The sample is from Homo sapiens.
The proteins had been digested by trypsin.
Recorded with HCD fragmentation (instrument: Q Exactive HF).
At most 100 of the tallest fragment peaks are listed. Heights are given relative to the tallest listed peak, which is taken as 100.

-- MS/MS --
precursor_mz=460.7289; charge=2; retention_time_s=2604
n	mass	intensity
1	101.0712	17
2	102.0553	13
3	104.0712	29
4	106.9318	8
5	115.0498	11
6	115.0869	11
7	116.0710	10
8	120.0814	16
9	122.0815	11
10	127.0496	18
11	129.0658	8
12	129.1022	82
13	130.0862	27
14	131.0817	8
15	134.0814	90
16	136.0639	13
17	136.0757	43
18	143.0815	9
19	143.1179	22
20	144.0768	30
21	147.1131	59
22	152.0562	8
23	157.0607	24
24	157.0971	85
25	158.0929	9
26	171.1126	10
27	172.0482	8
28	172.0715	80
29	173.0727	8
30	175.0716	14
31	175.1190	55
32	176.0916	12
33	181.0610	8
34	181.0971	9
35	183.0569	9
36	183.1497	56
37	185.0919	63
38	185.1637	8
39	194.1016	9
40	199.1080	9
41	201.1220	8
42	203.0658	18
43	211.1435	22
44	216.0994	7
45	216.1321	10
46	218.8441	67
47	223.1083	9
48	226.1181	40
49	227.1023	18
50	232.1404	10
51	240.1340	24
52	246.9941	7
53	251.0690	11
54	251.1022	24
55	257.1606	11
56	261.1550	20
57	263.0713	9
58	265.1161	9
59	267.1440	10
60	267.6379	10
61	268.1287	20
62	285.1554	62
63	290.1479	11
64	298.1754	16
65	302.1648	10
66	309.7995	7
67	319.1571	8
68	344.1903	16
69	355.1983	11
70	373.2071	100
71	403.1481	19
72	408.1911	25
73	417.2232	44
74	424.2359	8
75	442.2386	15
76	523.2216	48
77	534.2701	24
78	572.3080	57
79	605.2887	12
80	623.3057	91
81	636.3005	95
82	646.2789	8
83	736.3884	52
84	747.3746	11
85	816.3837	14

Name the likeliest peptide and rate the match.
#1 NGLLDM(ox)NK 0.99

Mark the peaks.
m/z 636.3005: y5
m/z 129.1022: y1-H2O
m/z 172.0715: b2
m/z 285.1554: b3
m/z 147.1131: y1
m/z 523.2216: y4
m/z 144.0768: a2
m/z 130.0862: y1-NH3
m/z 408.1911: y3
m/z 261.1550: y2
m/z 268.1287: b3-NH3
m/z 344.1903: y3-CH4SO
m/z 257.1606: a3
m/z 267.1440: b3-H2O
m/z 173.0727: b2 M+1

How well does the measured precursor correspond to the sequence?
m/z (calc) = 460.7289; error = -0.1 ppm.